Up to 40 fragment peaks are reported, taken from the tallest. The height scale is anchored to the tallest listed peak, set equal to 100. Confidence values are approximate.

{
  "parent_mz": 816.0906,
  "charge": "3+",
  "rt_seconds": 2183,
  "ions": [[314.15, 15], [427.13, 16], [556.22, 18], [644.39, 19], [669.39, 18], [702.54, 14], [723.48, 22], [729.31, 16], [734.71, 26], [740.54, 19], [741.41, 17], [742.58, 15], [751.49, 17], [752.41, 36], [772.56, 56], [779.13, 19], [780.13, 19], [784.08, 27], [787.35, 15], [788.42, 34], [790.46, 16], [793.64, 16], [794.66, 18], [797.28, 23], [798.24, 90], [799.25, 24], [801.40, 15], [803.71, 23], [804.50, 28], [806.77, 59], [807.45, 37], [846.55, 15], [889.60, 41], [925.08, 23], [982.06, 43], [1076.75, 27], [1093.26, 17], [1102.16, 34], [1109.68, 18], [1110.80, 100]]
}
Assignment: ILSGLNASFPLHNNTGSSTVTTSK (confidence 90%)
Modified residues: none | Chemical formula: C105H172N30O37 | Monoisotopic mass: 2445.2500 Da | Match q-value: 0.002
Identified fragments: 1110.80 y22(2+); 772.56 y15(2+); 982.06 y19(2+); 889.60 y17(2+); 925.08 y18(2+); 723.48 y7; 669.39 b7; 790.46 b15(2+); 314.15 b3

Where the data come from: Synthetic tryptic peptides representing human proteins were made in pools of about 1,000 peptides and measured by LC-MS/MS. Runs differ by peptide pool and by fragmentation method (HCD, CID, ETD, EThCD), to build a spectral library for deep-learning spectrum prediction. Experimental condition: run type: standard; material: synthetic tryptic peptide pool. Tandem mass spectra were obtained on Orbitrap Fusion ETD by means of CID fragmentation. Expect fragment mass errors of up to 0.5 m/z. Origin: chemical peptide synthesis.